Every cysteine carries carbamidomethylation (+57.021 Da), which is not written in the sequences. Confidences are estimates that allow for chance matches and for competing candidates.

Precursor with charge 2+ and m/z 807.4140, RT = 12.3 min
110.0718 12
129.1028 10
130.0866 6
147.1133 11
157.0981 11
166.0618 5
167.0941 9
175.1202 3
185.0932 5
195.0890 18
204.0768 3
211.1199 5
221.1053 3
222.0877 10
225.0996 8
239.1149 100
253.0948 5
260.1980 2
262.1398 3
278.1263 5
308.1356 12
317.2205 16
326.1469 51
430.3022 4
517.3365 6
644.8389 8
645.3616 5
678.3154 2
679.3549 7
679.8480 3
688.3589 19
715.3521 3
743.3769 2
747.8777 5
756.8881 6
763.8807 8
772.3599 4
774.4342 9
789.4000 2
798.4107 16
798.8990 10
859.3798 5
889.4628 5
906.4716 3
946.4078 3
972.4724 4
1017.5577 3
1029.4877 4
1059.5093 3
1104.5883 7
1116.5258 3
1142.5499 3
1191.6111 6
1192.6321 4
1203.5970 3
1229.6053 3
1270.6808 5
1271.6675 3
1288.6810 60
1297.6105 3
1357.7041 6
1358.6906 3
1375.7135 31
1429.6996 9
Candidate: THSPSSKDEQSIGLK
Conf.: 0.99
Modified residues: none
Error: +4.8 ppm
Explained intensity: 78%
Bonds covered: 13 of 14
From protein: Receptor-type tyrosine-protein phosphatase F (PTPRF, P10586)
Position in protein: 1289-1303
Organism: Homo sapiens
Precursor neutral mass: 1612.813 Da
Residues the ladder does not order: E9-Q10
Ion assignments:
110.0718: imm. H
129.1028: y1-H2O
130.0866: y1-NH3
147.1133: y1
157.0981: int(SP-CO)
185.0932: int(SP)
211.1199: a2
221.1053: b2-H2O
225.0996: int(HS)
239.1149: b2
260.1980: y2
308.1356: b3-H2O
317.2205: y3
326.1469: b3
430.3022: y4
517.3365: y5
644.8389: y12^2
679.3549: y13-H2O^2
679.8480: y13-NH3^2
688.3589: y13^2
747.8777: y14-H2O^2
756.8881: y14^2
774.4342: y7
798.4107: parent-H2O^2
798.8990: parent-NH3^2
889.4628: y8
1017.5577: y9
1104.5883: y10
1191.6111: y11
1270.6808: y12-H2O
1271.6675: y12-NH3
1288.6810: y12
1297.6105: b12
1357.7041: y13-H2O
1358.6906: y13-NH3
1375.7135: y13

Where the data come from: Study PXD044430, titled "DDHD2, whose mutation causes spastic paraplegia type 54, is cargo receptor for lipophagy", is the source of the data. The sample analysed here came from Homo sapiens. Conditions of this sample: strain: 293T; material: cell lysate; genotype: FLAG-DDHD2 overexpression; treatment: oleic acid; extract: anti-FLAG immunoprecipitation. The protein sample was treated with trypsin for digestion. MS/MS on Orbitrap Fusion Lumos, fragmentation by HCD.